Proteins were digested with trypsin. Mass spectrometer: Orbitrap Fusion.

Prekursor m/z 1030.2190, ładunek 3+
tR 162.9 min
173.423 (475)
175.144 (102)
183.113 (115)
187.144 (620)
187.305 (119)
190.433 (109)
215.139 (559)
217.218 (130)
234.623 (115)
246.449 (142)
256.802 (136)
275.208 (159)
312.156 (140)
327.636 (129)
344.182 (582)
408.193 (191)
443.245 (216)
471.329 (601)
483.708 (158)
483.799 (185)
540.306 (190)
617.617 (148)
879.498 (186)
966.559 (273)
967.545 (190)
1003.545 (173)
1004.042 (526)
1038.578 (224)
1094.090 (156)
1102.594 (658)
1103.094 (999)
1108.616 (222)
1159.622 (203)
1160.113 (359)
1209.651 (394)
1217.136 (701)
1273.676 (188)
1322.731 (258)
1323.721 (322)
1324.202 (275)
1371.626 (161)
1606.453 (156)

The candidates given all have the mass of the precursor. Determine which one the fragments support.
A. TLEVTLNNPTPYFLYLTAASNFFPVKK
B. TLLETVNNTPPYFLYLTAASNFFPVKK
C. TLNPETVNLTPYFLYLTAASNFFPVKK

A
Count the b and y ions that match: 14 for A, 11 for B and 9 for C.

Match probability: 0.99
Fragment ions:
y2 275.208
y4 471.329
y7 879.498
y8 966.559
y10 1108.616
y11 1209.651
y12 1322.731
y17++ 1003.545
y19++ 1102.594
y20++ 1159.622
y23++ 1323.721
b2 215.139
b3 344.182
b4 443.245
y19-NH3++ 1094.090
a2 187.144
int. PYF 408.193
y19++ 13C 1103.094